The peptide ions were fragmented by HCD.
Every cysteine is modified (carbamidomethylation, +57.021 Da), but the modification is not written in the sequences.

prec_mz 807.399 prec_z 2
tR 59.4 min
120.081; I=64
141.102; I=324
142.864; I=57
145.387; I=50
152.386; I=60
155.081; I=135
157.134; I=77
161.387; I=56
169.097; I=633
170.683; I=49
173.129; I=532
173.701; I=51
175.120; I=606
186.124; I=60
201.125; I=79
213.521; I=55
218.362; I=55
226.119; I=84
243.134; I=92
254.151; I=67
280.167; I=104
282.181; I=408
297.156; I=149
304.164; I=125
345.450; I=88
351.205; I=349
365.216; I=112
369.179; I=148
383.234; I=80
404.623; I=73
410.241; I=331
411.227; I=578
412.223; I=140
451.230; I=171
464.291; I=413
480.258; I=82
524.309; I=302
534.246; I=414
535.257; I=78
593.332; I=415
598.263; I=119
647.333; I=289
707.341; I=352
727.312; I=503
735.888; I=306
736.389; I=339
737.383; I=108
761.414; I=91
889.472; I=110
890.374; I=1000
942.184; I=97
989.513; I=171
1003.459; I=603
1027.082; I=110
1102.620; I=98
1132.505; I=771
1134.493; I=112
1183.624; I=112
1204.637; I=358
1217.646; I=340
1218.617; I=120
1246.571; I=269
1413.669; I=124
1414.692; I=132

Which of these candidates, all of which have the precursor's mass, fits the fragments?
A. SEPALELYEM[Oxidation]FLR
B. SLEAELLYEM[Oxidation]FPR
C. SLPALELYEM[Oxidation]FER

Answer: C

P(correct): 0.99
Peaks accounted for: y_6 (890.374), y_8 (1132.505), PA internal (169.097), y_1 (175.120), y_7 (1003.459), PALE internal (411.227), a_2 (173.129), y_5 (727.312), b_6-H2O (593.332), b_5-H2O (464.291), LPA internal (282.181), y_11^2 (707.341), b_4-H2O (351.205), PA-CO internal (141.102), PALEL internal (524.309), y_3 (451.230), y_2 (304.164), y_11 (1413.669), y_4 (598.263), b_3-H2O (280.167), LE internal (243.134), b_2 (201.125), F immonium (120.081)